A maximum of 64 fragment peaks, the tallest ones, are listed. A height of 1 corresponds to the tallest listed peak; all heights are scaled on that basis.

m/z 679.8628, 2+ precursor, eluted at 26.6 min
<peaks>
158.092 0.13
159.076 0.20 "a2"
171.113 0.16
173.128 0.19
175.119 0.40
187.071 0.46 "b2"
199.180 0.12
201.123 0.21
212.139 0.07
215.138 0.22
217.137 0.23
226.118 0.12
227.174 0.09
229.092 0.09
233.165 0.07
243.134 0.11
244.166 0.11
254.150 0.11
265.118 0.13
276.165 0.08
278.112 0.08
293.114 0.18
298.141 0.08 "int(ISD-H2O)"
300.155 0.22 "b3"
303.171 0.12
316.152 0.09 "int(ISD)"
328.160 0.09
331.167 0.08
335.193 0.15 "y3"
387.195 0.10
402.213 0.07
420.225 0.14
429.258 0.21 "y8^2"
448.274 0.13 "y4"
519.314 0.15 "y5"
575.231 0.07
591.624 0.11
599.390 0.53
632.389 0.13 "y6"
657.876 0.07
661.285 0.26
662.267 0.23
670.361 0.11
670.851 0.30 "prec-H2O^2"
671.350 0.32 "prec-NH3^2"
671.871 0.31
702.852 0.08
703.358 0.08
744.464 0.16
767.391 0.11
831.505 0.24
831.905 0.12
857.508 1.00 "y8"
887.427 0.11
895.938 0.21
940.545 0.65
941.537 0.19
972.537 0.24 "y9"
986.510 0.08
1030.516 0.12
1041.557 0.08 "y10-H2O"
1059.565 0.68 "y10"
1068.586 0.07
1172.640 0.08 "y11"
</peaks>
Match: GEISDPQLALSTK
Confidence in the match: 99%
Elemental formula: C58H99N15O22
Theoretical neutral mass: 1357.7089 Da
Neutral mass: 1357.711 Da
Order not fixed by the main ion series: G1-E2, P6-Q7, S11-K13

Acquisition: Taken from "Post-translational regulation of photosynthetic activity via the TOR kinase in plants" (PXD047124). organism=Nicotiana benthamiana. Recorded for this sample: material: leaf; treatment: AZD-8055 (TOR inhibitor); dose: 10 µM. Peptides were generated by digestion with trypsin. Instrument and fragmentation method: Q Exactive, HCD.